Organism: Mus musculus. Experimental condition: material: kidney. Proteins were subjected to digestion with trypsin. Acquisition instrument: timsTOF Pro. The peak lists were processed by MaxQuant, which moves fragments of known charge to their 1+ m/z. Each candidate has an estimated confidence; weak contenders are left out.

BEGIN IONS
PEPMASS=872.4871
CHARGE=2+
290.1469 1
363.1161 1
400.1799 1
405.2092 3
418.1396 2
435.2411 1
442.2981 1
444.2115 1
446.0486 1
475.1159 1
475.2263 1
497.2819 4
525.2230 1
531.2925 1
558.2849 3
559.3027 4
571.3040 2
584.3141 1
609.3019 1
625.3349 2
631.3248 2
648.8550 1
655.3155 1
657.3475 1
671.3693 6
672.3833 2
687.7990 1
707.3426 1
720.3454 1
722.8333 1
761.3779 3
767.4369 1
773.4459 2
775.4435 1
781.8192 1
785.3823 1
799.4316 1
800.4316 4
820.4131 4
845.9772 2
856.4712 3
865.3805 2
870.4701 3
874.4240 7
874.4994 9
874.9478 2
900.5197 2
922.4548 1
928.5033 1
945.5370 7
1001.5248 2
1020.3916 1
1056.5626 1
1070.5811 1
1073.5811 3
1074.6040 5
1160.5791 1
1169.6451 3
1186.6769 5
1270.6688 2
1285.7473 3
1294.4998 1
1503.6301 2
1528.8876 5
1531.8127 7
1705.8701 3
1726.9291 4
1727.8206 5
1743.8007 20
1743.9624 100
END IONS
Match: SQGK[+58.0055]VLQATVVAVGSGGK
Estimated confidence: 0.70
Competing matches: none found
Measured neutral mass: 1742.960 Da
Peaks accounted for: 405.21 = y5, 558.28 = b5, 657.35 = y8-NH3, 671.37 = b6, 773.45 = y9, 799.43 = b7, 870.47 = b8, 874.50 = y10, 928.50 = y11-NH3, 945.54 = y11, 1056.56 = y12-NH3, 1070.58 = b10, 1073.58 = y12, 1169.65 = b11, 1186.68 = y13, 1285.75 = y14, 1528.89 = y16, 1743.96 = p